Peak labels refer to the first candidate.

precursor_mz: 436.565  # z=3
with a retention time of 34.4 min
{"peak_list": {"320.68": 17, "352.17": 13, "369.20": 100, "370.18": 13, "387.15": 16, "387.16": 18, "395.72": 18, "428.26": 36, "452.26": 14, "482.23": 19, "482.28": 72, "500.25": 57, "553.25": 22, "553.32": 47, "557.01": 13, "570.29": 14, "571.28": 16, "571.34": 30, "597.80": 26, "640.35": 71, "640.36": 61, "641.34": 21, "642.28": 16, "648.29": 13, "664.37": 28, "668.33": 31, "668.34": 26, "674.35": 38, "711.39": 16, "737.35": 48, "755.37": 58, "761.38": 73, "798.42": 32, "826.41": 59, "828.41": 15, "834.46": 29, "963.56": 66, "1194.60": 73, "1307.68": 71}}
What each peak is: y3 = 369.20, y4 = 482.28, y5 = 553.32, y6 = 640.35, y6^2 = 320.68, y7 = 711.39, y11 = 1194.60, y11^2 = 597.80, b4 = 500.25, b6 = 668.34, b7 = 755.37, b8 = 826.41, y3-NH3 = 352.17, y8-H2O^2 = 395.72, b4-H2O = 482.23, b7-H2O = 737.35, p = 1307.68, internal DRD = 387.16
Best match: LDRDPASALHGR (secure, 99%)
Formula: C54H90N20O18
Calculated monoisotopic mass: 1306.6742 Da
Intensity explained: 58%
Bond coverage: 7 of 11
Precursor neutral mass: 1306.673 Da

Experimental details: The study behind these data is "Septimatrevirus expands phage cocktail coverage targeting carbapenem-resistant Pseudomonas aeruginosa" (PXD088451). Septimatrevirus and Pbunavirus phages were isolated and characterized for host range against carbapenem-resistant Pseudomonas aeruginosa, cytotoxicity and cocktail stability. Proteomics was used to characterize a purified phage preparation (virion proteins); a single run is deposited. The digesting enzyme was trypsin. The mass spectrometer used for acquisition was timsTOF HT.